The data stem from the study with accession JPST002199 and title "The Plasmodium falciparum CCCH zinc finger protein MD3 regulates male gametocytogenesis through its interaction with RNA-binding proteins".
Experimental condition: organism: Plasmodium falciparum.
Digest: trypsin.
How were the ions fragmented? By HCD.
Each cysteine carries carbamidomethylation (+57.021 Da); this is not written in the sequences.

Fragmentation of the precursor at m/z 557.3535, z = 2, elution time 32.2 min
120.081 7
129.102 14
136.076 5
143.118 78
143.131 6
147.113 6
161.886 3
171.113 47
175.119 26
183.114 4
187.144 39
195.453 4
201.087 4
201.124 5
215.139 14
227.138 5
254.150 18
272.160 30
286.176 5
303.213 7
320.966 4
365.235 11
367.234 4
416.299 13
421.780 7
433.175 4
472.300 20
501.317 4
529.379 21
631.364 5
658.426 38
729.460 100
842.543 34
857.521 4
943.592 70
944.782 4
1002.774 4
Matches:
#1 AVTLAEIIKR - 0.99
Modifications: none; Calculated mass: 1112.6917 Da; Mass error: +0.6 ppm; Intensity explained: 88%; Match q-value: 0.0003; Precursor neutral mass: 1112.692 Da
Fragment matches:
- y1, 175.119
- y2, 303.213
- y3, 416.299
- y4, 529.379
- y5, 658.426
- y6, 729.460
- y6 2+, 365.235
- y7, 842.543
- y7 2+, 421.780
- y8, 943.592
- y8 2+, 472.300
- b2, 171.113
- b3, 272.160
- b3-H2O, 254.150
- b4-H2O, 367.234
- a2, 143.118
- int VT-H2O, 183.114
- int TL-CO, 187.144
- int AE, 201.087
- int VT, 201.124
- int TL, 215.139
- int TLA, 286.176